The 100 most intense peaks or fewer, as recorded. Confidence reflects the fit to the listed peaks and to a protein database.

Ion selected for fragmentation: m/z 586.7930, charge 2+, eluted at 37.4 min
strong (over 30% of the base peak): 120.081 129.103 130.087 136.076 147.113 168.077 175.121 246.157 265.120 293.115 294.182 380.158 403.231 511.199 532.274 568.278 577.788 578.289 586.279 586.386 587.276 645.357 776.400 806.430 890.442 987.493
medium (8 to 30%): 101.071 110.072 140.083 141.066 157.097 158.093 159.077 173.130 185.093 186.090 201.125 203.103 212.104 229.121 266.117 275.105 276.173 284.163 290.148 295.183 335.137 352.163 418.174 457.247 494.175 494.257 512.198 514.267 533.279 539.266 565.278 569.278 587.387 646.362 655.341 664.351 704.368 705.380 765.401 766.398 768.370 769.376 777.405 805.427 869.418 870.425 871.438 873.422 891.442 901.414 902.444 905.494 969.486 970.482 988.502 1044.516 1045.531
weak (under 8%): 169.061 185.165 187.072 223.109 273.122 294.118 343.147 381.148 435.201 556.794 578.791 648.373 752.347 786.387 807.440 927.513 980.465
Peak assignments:
175.12 y1
290.15 y2
403.23 y3
532.27 y4
645.36 y5
776.40 y6
890.44 y7
987.49 y8
494.26 y8++
1044.52 y9
186.09 b2
273.12 y2-NH3
514.27 y4-H2O
873.42 y7-NH3
969.49 y8-H2O
168.08 b2-H2O
169.06 b2-NH3
266.12 b3-NH3
380.16 b4-NH3
511.20 b5-NH3
752.35 b7-H2O
980.47 b9-H2O
101.07 a1
158.09 a2
577.79 precursor-H2O++
343.15 int PNM
512.20 b5-NH3 isotope
533.28 y4 isotope
578.29 precursor-H2O++ isotope
578.79 precursor-H2O++ 2nd isotope
646.36 y5 isotope
777.41 y6 isotope
891.44 y7 isotope
970.48 y8-H2O isotope
988.50 y8 isotope
Proposed peptide: QGPNMLEIDR
Assignment confidence: high, 99%
Cleavages seen: 9 of 9; Protein: Large ribosomal subunit protein mL38 (MRPL35, Q06678); Residues: 303-312; Measured neutral mass: 1171.571 Da; Order not shown by the fragments: none

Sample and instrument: The origin of the sample is Saccharomyces cerevisiae. The sample: material: mitochondria; genotype: wild type; method: Orbitrap Exploris 480, DDA positive mode. Cleaved with trypsin. Method used for fragmentation: HCD.